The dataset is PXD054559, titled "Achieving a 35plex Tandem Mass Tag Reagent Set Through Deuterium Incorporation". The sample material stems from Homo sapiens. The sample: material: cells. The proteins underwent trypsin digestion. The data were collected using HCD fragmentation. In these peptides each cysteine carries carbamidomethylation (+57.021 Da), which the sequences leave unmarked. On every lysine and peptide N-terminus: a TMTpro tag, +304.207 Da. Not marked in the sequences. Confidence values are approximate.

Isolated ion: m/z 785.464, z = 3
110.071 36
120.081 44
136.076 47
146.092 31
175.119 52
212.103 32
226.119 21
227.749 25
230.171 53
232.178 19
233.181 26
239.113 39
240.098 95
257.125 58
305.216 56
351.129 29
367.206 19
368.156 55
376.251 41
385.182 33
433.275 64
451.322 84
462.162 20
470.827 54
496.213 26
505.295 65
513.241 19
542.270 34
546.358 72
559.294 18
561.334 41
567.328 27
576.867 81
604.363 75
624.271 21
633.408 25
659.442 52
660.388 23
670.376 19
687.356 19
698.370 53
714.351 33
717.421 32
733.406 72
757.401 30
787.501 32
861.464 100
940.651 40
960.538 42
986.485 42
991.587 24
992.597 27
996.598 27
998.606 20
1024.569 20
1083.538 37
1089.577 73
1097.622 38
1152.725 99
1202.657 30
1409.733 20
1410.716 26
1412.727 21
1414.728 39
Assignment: AEVEQVELPDGKK, secure, 99%
Modified residues: only the fixed ones
Molecular formula: C86[13C]21H179N19[15N]6O32
Theoretical neutral mass: 2353.3675 Da
Explained intensity: 37%
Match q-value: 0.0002
Order not shown by the fragments: P9-D10, G11-K12
Peaks accounted for:
tag ion: 305.216
b1: 376.251
y1: 451.322
y3^2+: 470.827
b2: 505.295
y5^2+: 576.867
b3: 604.363
y6^2+: 633.408
b4: 733.406
b5: 861.464
y3: 940.651
b6: 960.538
b7: 1089.577
y5: 1152.725
b8: 1202.657
b10: 1414.728